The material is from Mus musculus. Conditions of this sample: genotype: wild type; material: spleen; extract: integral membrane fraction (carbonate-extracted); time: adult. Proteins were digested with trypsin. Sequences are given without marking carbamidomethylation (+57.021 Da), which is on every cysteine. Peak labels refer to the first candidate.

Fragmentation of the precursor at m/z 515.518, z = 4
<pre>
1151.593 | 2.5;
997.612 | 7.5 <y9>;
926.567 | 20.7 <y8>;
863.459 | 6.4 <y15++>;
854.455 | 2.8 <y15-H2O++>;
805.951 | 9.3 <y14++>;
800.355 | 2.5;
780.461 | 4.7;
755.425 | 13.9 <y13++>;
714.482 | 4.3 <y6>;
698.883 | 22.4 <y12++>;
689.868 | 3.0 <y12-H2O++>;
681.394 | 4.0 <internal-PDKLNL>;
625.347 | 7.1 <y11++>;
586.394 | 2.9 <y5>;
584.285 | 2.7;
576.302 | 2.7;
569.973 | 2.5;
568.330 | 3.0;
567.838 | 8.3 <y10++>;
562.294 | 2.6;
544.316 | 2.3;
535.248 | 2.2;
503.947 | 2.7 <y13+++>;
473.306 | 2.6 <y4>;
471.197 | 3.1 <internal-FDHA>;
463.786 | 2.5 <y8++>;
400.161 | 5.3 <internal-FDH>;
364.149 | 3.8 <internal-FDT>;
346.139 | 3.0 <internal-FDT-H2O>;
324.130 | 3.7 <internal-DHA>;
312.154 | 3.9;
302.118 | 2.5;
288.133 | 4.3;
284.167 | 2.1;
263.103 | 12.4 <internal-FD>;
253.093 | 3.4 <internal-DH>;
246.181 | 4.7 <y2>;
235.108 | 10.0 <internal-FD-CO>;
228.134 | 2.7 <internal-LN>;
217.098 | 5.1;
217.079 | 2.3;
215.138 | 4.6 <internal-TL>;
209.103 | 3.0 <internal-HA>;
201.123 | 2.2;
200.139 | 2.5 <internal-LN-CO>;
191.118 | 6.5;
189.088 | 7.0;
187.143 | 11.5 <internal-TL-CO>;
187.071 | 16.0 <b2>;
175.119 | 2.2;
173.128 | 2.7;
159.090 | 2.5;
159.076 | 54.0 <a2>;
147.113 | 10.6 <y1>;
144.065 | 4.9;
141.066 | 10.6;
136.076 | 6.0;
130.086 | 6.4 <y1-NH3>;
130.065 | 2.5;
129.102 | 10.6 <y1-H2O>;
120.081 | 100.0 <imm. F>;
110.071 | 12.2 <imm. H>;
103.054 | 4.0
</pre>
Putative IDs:
- DAFDTLFDHAPDKLNLVK (prob. 99%)
Monoisotopic mass: 2058.0422 Da
Bond coverage: 14 of 17
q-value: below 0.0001
Protein match: Beta-parvin (Parvb, Q9ES46)
Protein positions: 241-258
Protein's organism: Mus musculus